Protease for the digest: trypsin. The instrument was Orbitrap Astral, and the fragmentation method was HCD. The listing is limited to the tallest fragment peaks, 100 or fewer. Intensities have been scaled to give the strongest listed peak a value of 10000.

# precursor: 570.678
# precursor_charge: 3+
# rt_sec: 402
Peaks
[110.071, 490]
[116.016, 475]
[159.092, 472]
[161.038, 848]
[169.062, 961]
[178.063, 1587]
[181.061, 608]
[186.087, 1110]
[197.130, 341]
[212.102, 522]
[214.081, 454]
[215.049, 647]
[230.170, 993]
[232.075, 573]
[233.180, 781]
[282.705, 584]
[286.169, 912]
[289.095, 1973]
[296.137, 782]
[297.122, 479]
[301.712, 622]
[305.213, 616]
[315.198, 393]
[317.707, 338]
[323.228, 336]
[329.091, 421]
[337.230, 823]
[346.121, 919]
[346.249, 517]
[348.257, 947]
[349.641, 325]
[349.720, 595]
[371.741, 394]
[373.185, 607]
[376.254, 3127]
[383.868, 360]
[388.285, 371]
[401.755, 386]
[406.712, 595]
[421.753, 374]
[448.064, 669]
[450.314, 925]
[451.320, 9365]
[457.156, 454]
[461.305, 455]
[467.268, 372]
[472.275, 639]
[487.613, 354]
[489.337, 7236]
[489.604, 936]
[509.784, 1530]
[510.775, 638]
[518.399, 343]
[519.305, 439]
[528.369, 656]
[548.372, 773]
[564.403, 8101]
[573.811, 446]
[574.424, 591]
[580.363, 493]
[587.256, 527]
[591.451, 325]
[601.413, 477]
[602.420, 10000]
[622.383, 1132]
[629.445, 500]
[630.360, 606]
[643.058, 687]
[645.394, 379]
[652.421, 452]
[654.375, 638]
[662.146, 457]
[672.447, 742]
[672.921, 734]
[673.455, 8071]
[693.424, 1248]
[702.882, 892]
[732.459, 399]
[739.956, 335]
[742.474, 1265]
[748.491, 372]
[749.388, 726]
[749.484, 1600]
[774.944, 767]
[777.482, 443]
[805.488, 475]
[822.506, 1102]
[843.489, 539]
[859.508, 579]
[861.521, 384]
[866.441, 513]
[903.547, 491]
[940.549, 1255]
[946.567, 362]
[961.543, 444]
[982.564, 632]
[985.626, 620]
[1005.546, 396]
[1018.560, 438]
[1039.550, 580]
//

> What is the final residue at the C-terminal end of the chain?
K = lysine.

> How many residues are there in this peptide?
Residues: 10.

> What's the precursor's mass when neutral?
(m/z − 1.00728) × 3 = 1709.012 Da.

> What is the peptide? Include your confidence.
(+304.21)-ALLAC(+57.02)QGQLK(+304.21)
Chance of being right: 0.99
Lower-ranked matches: n/a

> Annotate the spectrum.
186.087 -> QG internal, 232.075 -> AC(+57.02) internal, 282.705 -> y_2²⁺, 289.095 -> C(+57.02)Q internal, 305.213 -> cleaved tag, 346.121 -> C(+57.02)QG internal, 348.257 -> a_1, 376.254 -> b_1, 451.320 -> y_1, 489.337 -> b_2, 510.775 -> y_6-NH3²⁺, 564.403 -> y_2, 574.424 -> a_3, 602.420 -> b_3, 673.455 -> b_4, 732.459 -> y_4-NH3, 749.484 -> y_4, 961.543 -> b_6, 1018.560 -> b_7

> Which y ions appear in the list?
y1, y2 and y4.